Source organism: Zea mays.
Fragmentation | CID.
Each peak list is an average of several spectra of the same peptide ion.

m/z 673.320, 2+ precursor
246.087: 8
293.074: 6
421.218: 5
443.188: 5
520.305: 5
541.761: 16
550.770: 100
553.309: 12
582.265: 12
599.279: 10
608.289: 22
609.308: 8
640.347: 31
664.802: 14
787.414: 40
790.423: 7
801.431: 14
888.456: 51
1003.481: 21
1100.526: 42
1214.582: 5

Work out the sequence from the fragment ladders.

From precursor m/z 673.320 and charge 2+, the neutral mass comes to 1344.625 Da.

y ions in order from the C-terminus, measured from water plus a proton (19.018):
y 553.309: +534.291 = residues not identified by this step
y 640.347: +87.038 = S
y 787.414: +147.067 = F
y 888.456: +101.042 = T
y 1003.481: +115.025 = D
y 1100.526: +97.045 = P
y 1214.582: +114.056 = N
Gap between the last y ion and the whole peptide (MH+): 131.05 = M

Reading, N- to C-terminus: MNPDTFS<534.291> (unresolved stretches are given as masses).

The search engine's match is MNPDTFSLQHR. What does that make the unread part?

The gap of 534.291 is LQHR, calculated 534.303.
Its calculated mass is 1344.624 Da, and the precursor gives 1344.625.

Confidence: very high, 99%
Peak annotations:
mz,ion
550.770,y(9)²⁺
888.456,y(7)
1100.526,y(9)
787.414,y(6)
640.347,y(5)
1003.481,y(8)
541.761,y(9)-H2O²⁺
664.802,p-NH3²⁺
553.309,y(4)
599.279,y(10)-NH3²⁺
246.087,b(2)
1214.582,y(10)